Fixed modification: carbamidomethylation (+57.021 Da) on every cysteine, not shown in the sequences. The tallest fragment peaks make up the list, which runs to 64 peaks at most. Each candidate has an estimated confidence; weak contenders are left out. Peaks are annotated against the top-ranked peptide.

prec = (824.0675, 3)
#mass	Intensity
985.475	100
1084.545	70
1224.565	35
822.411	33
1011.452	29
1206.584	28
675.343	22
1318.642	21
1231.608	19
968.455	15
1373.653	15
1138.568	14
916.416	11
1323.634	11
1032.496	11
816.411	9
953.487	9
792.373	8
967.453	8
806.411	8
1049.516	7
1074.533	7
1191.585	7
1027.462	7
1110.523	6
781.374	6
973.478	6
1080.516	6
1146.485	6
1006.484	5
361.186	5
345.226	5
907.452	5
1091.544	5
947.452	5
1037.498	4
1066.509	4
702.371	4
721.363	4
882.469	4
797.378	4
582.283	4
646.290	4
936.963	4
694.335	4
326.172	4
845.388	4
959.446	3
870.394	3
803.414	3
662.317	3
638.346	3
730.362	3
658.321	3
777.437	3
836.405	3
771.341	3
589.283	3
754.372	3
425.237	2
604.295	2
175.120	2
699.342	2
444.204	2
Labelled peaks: 361.186 [b7(2+)], 604.295 [b6-H2O], 658.321 [b12(2+)], 694.335 [y11-H2O(2+)], 721.363 [b7], 916.416 [y15-NH3(2+)], 959.446 [b17-NH3(2+)], 968.455 [y16(2+)], 1027.462 [y8], 1080.516 [y18(2+)]
Proposed sequence: NPVSHSVIACLHQTM[Oxidation]NEIFEK
Chance of being right: 90%
Modified residues: oxidation on M15
Calculated monoisotopic mass: 2469.1781 Da
Precursor error: +1.1 ppm
Share of listed intensity explained: 9%
Bonds covered: 5 of 20

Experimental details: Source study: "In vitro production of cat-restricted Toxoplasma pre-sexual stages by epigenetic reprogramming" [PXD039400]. Organisms in this study: Homo sapiens and Toxoplasma gondii RH. Conditions of this sample: strain: RH AP2XII-1 mAID / AP2XI-2 mAID; material: infected human foreskin fibroblast cells; genotype: AP2XII-1 and AP2XI-2 conditional double knockdown (auxin-inducible degron); treatment: indole-3-acetic acid (AP2 depletion); time: 48 h; medium: DMEM with 10% fetal bovine serum. The peptides result from digestion with trypsin. Source instrument: Q Exactive HF.